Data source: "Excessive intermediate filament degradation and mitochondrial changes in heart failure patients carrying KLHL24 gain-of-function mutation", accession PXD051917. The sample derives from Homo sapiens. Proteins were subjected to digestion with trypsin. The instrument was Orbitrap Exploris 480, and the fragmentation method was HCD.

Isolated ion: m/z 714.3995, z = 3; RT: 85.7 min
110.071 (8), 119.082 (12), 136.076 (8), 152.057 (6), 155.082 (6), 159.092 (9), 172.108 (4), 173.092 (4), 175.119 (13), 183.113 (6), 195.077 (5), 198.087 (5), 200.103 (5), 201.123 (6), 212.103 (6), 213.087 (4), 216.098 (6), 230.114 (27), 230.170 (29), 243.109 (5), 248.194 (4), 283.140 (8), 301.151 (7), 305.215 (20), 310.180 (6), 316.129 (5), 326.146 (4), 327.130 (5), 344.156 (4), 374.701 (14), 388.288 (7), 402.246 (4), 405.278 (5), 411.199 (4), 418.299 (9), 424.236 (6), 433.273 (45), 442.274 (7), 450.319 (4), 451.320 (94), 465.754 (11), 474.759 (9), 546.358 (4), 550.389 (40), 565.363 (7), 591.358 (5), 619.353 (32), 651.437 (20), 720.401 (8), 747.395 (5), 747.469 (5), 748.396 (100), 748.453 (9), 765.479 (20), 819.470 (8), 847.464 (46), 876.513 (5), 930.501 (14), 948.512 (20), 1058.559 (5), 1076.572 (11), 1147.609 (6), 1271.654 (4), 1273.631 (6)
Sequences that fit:
1) [TMTpro]-QWEVTQATQNTVK[TMTpro] (almost certain)
Modified residues: a TMTpro tag on the N-terminus and a TMTpro tag on K13
Formula: C82[13C]14H155N21[15N]4O29
Monoisotopic mass: 2140.1774 Da
Precursor mass error: -0.3 ppm
Backbone bonds with an ion: 11 of 12
Organism: Homo sapiens
Observed mass: 2140.177 Da
Marked peaks:
110.071 8 ?
119.082 12 ?
136.076 8 ?
152.057 6 ?
155.082 6 internal AT-18
159.092 9 immonium W
172.108 4 internal QA-28
173.092 4 internal AT
175.119 13 ?
183.113 6 internal VT-18
195.077 5 ?
198.087 5 internal NT-18
200.103 5 internal QA
201.123 6 internal VT
212.103 6 internal TQ-18
213.087 4 ?
216.098 6 internal NT
230.114 27 internal TQ
230.170 29 ?
243.109 5 internal QN
248.194 4 ?
283.140 8 internal TQA-18
301.151 7 internal TQA
305.215 20 cleaved tag
310.180 6 ?
316.129 5 internal WE
326.146 4 internal TQN-18
327.130 5 ?
344.156 4 internal TQN
374.701 14 ?
388.288 7 ?
402.246 4 ?
405.278 5 a1
411.199 4 ?
418.299 9 ?
424.236 6 ?
433.273 45 b1
442.274 7 ?
450.319 4 ?
451.320 94 y1
465.754 11 ?
474.759 9 ?
546.358 4 ?
550.389 40 y2
565.363 7 ?
591.358 5 a2
619.353 32 b2
651.437 20 y3
720.401 8 a3
747.395 5 ?
747.469 5 y4-18
748.396 100 b3
748.453 9 y4-17
765.479 20 y4
819.470 8 a4
847.464 46 b4
876.513 5 y5-17
930.501 14 b5-18
948.512 20 b5
1058.559 5 b6-18
1076.572 11 b6
1147.609 6 b7
1271.654 4 ?
1273.631 6 ?